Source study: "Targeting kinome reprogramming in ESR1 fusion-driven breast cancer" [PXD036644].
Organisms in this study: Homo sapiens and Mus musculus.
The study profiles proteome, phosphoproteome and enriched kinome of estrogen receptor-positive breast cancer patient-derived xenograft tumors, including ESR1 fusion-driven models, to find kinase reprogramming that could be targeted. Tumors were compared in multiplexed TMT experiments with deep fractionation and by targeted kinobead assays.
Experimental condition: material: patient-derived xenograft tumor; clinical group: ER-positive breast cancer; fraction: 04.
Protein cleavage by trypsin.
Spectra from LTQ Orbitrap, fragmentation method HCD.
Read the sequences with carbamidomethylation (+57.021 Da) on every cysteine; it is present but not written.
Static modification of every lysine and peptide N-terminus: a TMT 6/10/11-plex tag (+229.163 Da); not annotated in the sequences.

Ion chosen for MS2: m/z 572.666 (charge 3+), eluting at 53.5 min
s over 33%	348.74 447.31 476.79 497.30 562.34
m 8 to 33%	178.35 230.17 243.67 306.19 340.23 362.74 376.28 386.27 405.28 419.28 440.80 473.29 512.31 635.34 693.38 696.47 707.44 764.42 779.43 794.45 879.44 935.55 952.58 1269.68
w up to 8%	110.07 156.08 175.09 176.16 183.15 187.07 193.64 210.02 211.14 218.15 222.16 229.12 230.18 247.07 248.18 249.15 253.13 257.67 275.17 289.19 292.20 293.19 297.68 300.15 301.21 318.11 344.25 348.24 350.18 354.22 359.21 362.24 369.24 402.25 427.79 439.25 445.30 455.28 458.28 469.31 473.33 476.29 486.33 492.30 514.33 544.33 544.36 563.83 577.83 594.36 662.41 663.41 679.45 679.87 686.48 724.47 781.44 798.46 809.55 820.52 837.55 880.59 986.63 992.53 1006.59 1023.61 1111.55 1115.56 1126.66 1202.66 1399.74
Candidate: RQPILDAMDAK
Est. probability: 99%
Modified residues: only the fixed ones; Formula: C69[13C]8H132N18[15N]2O21S; Monoisotopic mass: 1714.9806 Da; Precursor neutral mass: 1714.976 Da; Residues whose order the peaks leave open: none
Peak labels:
b6^2: 476.79
y2: 447.31
y3: 562.34
b2-NH3: 497.30
whole tag: 230.17
b6: 952.58
y5: 764.42
b9^2: 635.34
y1: 376.28
y4: 693.38
y6: 879.44
b4-NH3: 707.44
b4^2: 362.74
b7^2: 512.31
b6-NH3: 935.55
b5^2: 419.28
b9: 1269.68
b1: 386.27
b3^2: 306.19
a4: 696.47
PI-CO internal: 183.15
y7: 992.53
b2^2: 257.67
b4: 724.47
b7: 1023.61
LD internal: 229.12
b1^2: 193.64
a5: 809.55
b2-NH3^2: 249.15
b7-NH3: 1006.59
b8^2: 577.83
b5: 837.55
PILD internal: 439.25
b3-NH3^2: 297.68
b5-NH3: 820.52
DAM internal: 318.11
b2: 514.33
b3-NH3: 594.36
MD internal: 247.07
y3-H2O: 544.33
DA internal: 187.07
PI internal: 211.14
y9: 1202.66
b4-NH3^2: 354.22
a2: 486.33
LDA internal: 300.15